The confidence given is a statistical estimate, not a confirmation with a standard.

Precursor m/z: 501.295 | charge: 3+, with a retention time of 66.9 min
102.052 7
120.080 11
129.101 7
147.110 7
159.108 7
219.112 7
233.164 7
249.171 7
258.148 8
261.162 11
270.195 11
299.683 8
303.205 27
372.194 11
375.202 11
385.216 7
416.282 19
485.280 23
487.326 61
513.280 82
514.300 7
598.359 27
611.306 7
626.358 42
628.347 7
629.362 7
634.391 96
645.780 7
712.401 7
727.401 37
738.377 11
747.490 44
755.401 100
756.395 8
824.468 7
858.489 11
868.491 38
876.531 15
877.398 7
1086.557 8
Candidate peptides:
1. LRDAGIELFAIGVK [99%]
Formula: C69H116N18O19
Calculated mass: 1500.8664 Da
Bond coverage: 10 of 13
Explained peaks: b7 = 755.401 | y6 = 634.391 | b5 = 513.280 | y5 = 487.326 | y7 = 747.490 | b6 = 626.358 | b8 = 868.491 | y3 = 303.205 | y4 = 416.282 | y8 = 876.531 | immonium F = 120.080 | internal LF = 261.162 | b2 = 270.195 | b7-NH3 = 738.377 | y1 = 147.110 | internal FA = 219.112 | internal LF-CO = 233.164 | b3 = 385.216

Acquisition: Taxon: Cyprinus carpio. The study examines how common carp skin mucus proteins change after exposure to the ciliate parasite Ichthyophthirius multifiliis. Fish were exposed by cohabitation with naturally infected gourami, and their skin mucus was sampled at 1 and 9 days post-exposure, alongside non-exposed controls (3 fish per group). Experimental condition: material: skin mucus; treatment: non-exposed control; group: non-exposed control. Peptides were generated by digestion with trypsin. Data acquired on TripleTOF 5600.